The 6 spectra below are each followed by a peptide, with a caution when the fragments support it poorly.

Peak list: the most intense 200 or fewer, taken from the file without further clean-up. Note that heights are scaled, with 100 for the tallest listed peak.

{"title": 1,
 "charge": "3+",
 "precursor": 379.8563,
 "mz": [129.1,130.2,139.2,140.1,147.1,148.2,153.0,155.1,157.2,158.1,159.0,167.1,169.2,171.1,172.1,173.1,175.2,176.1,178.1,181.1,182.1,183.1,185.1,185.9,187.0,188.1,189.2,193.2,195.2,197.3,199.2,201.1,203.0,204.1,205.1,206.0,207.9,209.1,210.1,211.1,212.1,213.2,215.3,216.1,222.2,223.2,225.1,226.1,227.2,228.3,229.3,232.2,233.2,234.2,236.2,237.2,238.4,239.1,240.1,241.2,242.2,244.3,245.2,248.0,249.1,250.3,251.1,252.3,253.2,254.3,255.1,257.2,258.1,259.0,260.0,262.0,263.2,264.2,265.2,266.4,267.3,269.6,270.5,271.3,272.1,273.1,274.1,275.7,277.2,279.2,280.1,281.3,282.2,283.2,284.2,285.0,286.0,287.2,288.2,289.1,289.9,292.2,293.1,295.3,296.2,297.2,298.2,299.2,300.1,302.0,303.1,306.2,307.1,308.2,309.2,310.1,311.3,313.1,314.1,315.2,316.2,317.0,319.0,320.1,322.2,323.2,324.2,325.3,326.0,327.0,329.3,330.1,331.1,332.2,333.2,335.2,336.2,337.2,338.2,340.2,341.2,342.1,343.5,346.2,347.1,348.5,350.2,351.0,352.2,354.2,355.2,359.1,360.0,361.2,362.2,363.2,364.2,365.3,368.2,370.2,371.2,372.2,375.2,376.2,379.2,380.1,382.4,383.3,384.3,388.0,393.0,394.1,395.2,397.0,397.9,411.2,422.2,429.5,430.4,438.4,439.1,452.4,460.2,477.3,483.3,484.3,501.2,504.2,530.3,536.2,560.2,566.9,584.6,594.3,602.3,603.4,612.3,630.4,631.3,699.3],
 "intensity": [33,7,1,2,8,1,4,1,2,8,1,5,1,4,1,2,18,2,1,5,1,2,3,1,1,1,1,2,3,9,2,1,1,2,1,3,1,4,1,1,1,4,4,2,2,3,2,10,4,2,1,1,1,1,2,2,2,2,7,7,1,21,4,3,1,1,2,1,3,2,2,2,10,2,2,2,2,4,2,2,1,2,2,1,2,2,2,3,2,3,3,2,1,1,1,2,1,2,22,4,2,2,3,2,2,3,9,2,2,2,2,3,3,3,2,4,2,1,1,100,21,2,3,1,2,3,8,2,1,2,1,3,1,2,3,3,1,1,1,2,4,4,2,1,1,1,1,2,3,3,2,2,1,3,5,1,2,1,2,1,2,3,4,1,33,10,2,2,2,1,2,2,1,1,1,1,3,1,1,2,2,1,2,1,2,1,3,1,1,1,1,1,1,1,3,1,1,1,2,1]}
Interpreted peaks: y1 at 147.1 | y2 at 244.3 | y3 at 372.2 | y4 at 501.2 | y5 at 602.3 | b2 at 258.1 | y1-H2O at 129.1 | y2-H2O at 226.1 | y5 isotope at 603.4
Best match: KET[Phospho]PTEKPK, probability 98%
Modified residues: phosphorylation on T3
Precursor error: -0.7 ppm
Share of listed intensity explained: 13%
Stretches of unproven order: K1-E2, T3-P4

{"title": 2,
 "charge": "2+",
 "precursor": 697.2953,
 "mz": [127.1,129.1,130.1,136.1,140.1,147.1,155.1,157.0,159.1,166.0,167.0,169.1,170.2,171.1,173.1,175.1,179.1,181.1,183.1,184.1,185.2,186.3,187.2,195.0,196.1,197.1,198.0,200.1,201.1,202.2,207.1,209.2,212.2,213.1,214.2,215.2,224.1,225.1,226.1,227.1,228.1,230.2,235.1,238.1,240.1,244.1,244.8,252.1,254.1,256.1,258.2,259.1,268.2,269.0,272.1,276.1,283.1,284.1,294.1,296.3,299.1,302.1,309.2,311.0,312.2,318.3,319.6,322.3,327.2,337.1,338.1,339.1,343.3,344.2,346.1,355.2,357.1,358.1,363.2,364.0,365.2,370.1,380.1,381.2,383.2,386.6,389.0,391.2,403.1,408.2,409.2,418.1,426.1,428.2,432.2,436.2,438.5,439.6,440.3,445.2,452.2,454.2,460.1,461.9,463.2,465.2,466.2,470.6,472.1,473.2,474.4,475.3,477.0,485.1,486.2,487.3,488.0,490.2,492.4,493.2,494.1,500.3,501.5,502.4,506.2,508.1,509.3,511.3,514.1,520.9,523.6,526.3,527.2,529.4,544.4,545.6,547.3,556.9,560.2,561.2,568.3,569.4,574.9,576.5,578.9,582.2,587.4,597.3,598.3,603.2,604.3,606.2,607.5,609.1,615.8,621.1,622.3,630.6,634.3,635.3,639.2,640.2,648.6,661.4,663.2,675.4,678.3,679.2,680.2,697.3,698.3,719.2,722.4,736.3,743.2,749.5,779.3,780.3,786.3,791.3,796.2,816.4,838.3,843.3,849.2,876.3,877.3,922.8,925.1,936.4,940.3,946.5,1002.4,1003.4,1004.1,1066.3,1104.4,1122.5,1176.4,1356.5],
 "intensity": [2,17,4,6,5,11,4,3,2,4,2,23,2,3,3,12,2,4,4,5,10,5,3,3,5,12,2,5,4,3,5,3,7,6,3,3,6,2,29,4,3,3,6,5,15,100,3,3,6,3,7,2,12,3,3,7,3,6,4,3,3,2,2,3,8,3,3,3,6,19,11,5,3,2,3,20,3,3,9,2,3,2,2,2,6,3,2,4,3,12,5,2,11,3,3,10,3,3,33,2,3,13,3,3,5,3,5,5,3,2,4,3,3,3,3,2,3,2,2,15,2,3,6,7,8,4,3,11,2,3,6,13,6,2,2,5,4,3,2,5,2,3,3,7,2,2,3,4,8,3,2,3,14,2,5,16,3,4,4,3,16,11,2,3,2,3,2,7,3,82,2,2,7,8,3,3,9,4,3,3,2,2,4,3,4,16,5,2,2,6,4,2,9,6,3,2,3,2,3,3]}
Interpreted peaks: no ion series assigned
Best match: unidentified

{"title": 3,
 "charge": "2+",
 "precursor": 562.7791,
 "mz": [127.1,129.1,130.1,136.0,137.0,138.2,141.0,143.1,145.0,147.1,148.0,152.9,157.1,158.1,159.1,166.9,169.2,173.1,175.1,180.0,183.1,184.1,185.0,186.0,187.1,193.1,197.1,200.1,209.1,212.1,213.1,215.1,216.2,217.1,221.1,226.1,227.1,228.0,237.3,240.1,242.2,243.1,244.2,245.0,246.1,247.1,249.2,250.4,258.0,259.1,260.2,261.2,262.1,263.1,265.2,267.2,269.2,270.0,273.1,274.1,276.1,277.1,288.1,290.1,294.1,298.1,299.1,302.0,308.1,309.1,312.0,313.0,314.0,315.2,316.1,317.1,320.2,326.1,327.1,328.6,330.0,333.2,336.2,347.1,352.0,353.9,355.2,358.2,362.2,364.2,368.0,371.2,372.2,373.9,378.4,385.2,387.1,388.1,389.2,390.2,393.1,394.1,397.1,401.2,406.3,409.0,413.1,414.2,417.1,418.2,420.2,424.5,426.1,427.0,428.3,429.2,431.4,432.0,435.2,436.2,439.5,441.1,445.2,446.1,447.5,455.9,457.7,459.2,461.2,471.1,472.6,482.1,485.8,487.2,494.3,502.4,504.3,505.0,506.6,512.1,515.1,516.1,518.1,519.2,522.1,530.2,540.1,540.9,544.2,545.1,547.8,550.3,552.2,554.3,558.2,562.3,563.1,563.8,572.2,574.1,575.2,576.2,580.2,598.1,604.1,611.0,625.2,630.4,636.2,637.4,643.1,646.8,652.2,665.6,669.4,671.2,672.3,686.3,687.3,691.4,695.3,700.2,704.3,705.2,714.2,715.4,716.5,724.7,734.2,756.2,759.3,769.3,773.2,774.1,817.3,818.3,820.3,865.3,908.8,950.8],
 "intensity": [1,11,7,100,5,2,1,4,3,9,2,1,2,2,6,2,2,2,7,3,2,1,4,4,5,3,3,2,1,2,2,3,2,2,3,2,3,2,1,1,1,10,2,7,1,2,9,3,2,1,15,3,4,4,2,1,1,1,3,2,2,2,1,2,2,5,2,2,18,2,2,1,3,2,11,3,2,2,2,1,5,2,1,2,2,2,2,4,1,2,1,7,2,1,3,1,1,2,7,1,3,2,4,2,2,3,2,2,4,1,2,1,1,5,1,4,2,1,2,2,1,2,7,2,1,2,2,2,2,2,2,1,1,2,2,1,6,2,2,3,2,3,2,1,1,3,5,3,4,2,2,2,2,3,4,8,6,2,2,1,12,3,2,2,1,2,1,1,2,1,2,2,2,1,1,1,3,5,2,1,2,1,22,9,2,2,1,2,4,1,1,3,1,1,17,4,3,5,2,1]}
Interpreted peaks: y1 at 147.1 | y2 at 260.2 | y7 at 817.3 | b2 at 308.1 | b7 at 865.3 | y1-H2O at 129.1 | y2-NH3 at 243.1 | b2-H2O at 290.1 | a1 at 143.1 | y7 isotope at 818.3
Best match: [Acetyl]-KHTGY[Phospho]VGLK, probability 65%

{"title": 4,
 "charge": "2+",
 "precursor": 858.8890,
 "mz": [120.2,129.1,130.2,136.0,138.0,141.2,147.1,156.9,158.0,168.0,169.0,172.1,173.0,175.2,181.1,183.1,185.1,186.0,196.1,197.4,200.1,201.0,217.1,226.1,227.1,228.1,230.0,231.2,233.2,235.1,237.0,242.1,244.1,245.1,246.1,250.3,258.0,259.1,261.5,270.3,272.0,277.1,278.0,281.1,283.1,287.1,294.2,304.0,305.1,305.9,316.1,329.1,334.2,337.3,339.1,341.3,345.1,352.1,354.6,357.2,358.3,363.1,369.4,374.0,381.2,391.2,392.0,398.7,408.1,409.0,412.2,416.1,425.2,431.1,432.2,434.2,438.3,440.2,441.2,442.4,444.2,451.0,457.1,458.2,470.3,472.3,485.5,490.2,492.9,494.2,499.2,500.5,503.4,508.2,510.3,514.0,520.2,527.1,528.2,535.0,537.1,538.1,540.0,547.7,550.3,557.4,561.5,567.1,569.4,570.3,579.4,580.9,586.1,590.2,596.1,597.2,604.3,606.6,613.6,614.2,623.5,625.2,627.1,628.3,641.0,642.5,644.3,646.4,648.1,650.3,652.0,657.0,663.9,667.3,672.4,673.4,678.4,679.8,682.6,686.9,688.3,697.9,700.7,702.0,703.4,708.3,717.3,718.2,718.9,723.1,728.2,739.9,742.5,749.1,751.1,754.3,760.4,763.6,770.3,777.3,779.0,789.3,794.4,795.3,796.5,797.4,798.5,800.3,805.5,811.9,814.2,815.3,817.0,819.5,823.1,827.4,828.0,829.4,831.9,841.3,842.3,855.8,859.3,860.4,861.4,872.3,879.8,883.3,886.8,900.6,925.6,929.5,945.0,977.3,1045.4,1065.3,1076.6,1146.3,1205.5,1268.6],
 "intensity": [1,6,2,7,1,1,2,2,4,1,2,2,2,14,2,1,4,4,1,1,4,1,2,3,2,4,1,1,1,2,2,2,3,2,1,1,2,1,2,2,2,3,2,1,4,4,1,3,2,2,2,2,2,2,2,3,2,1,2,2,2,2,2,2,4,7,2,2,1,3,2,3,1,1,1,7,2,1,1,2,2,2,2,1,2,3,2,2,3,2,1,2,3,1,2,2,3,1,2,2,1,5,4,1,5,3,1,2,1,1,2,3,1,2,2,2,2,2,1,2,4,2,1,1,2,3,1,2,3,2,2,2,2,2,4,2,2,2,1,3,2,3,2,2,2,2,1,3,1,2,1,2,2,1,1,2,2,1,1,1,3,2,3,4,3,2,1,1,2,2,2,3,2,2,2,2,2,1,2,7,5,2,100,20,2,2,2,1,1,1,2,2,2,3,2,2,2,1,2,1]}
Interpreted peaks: no ion series assigned
Best match: unidentified

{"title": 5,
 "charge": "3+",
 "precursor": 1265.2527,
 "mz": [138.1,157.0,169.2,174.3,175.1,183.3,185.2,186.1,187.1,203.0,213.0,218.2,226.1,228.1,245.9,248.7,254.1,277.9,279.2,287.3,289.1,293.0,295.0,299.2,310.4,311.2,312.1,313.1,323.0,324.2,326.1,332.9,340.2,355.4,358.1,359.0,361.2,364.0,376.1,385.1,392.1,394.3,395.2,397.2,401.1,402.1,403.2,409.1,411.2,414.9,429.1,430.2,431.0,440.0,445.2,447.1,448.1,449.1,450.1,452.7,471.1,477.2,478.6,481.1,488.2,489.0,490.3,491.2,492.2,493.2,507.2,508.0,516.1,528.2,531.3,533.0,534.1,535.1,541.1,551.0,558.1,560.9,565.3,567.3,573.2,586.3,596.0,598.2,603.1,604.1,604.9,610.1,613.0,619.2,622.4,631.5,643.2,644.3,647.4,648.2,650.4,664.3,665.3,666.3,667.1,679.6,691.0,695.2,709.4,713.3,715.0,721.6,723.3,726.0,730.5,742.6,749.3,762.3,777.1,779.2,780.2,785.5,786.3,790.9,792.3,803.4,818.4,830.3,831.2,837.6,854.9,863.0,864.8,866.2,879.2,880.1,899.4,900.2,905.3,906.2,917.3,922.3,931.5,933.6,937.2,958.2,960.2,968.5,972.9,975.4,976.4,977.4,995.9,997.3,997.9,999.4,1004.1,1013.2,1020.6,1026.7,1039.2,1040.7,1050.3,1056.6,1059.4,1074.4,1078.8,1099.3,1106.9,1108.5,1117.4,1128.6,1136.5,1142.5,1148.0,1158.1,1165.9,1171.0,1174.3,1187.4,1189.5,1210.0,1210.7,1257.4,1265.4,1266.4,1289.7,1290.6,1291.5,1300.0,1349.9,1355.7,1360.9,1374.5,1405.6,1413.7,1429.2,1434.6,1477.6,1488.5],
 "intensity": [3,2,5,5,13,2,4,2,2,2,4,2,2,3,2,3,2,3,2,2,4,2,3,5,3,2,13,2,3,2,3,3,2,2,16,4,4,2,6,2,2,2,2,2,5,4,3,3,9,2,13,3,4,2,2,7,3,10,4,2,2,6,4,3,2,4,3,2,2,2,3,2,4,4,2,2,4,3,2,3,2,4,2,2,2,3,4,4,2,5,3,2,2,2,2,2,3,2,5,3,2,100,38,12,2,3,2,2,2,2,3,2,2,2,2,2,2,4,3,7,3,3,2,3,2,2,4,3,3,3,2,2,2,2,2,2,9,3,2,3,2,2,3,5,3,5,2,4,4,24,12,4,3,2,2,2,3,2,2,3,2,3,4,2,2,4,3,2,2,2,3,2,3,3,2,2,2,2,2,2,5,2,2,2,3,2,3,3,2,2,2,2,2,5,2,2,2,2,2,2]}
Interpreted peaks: y1 at 175.1 | y2 at 312.1 | y3 at 411.2 | y5 at 567.3 | y6 at 664.3 | y9 at 975.4 | b2 at 289.1 | b3 at 376.1 | b4 at 447.1 | b5 at 534.1 | b10 at 1117.4 | b3-H2O at 358.1 | b4-H2O at 429.1 | b3-H2O isotope at 359.0 | b4-H2O isotope at 430.2 | y6 isotope at 665.3
Best match: [Acetyl]-MDSASQDINLNSPNKGVLS[Phospho]DFM[Oxidation]TDVPVDPGVVHR at M+1, probability 50%; alternatively [Acetyl]-MDSASQDINLNS[Phospho]PNKGVLSDFM[Oxidation]TDVPVDPGVVHR at M+1, probability 35%; alternatively [Acetyl]-MDSASQDINLNSPNKGVLSDFM[Oxidation]T[Phospho]DVPVDPGVVHR at M+1, probability 10%

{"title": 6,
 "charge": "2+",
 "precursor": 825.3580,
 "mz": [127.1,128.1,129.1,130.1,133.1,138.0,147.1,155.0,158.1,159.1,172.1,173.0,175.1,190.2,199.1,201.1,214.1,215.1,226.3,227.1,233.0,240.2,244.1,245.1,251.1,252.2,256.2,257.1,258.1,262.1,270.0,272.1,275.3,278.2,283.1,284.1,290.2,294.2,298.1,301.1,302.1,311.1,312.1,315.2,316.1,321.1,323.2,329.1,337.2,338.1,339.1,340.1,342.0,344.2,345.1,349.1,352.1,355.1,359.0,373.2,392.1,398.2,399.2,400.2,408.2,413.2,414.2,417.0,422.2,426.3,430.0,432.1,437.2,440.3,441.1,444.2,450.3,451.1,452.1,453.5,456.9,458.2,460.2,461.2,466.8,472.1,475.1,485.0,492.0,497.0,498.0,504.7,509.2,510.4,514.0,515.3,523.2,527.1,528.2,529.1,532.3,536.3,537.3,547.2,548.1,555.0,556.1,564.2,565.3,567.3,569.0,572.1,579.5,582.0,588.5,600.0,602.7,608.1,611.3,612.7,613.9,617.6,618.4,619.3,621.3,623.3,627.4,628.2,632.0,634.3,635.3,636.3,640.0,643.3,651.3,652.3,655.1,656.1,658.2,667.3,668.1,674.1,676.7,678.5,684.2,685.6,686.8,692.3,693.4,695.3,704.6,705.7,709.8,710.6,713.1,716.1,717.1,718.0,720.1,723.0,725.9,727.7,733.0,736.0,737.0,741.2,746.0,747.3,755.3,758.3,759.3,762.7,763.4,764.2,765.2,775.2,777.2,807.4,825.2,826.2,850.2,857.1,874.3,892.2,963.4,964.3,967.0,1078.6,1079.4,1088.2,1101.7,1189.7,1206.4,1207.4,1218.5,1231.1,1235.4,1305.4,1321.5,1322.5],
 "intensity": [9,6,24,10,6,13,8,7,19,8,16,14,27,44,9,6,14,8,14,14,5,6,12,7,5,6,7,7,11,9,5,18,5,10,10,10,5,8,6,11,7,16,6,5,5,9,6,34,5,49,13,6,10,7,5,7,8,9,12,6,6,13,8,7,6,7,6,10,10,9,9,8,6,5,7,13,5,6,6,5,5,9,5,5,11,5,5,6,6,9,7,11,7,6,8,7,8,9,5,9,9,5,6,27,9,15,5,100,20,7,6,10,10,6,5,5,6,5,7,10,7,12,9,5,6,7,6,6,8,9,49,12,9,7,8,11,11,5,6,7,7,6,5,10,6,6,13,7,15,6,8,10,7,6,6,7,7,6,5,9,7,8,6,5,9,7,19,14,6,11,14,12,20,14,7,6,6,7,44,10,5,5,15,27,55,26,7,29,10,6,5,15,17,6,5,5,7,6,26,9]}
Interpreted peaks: no ion series assigned
Best match: no peptide assigned

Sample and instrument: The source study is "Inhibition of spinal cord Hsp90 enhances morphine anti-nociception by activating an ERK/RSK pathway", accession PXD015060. The sample was taken from Mus musculus. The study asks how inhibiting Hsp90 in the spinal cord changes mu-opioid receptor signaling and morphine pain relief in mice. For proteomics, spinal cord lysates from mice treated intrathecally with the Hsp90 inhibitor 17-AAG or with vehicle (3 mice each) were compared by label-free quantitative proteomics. Spinal cord lysates (100 µg) separated by 10% SDS-PAGE, Coomassie stained, each lane cut into six slices, in-gel trypsin digestion, C18 desalting; LC-MS/MS on Orbitrap Fusion Lumos. The experiment used Orbitrap Fusion Lumos as its mass spectrometer. MS2 resolution: low (0.5 m/z tolerance).